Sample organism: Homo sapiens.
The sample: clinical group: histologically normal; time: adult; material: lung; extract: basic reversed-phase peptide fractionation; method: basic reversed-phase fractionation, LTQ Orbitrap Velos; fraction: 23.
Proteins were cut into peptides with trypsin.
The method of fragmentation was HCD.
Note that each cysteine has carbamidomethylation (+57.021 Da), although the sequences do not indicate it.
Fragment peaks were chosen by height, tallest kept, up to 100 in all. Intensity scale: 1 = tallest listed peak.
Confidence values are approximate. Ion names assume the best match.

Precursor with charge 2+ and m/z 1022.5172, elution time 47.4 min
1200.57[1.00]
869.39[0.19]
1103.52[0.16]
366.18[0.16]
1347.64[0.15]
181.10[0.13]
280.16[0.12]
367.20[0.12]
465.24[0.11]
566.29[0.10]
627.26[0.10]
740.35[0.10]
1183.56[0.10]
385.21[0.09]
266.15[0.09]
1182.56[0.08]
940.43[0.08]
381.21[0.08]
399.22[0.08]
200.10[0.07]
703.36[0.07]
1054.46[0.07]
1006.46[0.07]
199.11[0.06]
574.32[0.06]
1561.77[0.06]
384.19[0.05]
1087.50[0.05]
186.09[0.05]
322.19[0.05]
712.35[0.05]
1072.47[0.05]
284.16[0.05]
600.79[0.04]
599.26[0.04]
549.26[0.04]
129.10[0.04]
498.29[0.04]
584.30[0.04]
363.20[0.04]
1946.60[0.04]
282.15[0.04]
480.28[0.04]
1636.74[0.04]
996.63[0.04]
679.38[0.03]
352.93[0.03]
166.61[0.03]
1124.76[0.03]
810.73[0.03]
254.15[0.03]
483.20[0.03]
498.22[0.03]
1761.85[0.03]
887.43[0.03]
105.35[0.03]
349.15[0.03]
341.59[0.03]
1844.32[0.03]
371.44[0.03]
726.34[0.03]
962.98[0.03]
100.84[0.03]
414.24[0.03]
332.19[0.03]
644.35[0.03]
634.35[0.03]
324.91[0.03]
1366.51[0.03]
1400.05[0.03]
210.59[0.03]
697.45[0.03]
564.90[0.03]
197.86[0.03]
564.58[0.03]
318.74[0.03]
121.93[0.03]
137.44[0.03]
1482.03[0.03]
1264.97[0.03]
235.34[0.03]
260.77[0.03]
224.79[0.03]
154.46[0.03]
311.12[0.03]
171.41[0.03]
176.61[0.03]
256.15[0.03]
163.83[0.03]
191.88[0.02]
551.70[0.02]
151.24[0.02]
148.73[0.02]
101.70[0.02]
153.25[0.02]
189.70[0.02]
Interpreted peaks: [(129.10, "y1-H2O"), (181.10, "PT-H2O internal"), (186.09, "b2"), (199.11, "PT internal"), (282.15, "PPS internal"), (332.19, "y3"), (366.18, "b4-H2O"), (384.19, "b4"), (399.22, "PTVT internal"), (465.24, "b5-H2O"), (498.22, "PPSSE internal"), (566.29, "b6-H2O"), (574.32, "y5"), (584.30, "b6"), (600.79, "y11^2"), (627.26, "PPSSEE internal"), (679.38, "b7-H2O"), (703.36, "y6"), (1006.46, "y9"), (1103.52, "y10"), (1182.56, "y11-H2O"), (1183.56, "y11-NH3"), (1200.57, "y11"), (1347.64, "y12"), (1561.77, "y14")]
ID: ANPTVTLFPPSSEELQ[+0.9840]ANK
Confidence: 85%
Other contenders: ANPTVTLFPPSSEELQAN[+0.9840]K [10%]
The peaks do not settle the modification site.
PTMs: deamidation on Q16
Elemental formula: C90H142N22O32
Precursor error: +1.9 ppm
Share of listed intensity explained: 49%
Precursor neutral mass: 2043.020 Da
Residues whose order the peaks leave open: A1-N2, P3-T4, S11-E13, L15-Q16, A17-K19